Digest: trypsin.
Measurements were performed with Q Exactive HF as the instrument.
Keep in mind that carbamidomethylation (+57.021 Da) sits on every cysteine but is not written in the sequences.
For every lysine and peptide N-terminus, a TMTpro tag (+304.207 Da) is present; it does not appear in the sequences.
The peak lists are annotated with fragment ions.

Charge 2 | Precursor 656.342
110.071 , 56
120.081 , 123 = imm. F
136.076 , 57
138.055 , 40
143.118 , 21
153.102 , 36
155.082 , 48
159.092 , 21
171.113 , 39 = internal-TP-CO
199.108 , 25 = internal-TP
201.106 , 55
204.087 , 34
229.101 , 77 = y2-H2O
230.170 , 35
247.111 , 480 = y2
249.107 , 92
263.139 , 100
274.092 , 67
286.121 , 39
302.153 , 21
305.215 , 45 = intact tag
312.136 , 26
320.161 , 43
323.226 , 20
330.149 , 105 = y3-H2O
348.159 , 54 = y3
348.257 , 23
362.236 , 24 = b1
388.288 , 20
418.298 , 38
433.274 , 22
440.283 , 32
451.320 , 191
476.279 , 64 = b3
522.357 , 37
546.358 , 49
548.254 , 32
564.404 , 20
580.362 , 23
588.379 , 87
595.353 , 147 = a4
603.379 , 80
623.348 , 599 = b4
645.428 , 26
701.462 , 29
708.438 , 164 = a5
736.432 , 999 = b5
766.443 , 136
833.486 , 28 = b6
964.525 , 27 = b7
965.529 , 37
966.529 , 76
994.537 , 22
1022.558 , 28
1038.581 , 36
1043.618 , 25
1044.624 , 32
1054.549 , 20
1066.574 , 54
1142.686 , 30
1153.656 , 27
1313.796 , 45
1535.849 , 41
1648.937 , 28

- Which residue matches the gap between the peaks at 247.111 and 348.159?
  The gap comes to 101.048. The residue that fits is threonine (T), residue mass 101.048.

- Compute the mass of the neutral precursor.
  1310.669 Da. Working: subtract the proton mass 1.00728 from the m/z, then multiply by 2.

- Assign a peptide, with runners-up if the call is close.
  GGGFLPMTPM, probability 0.99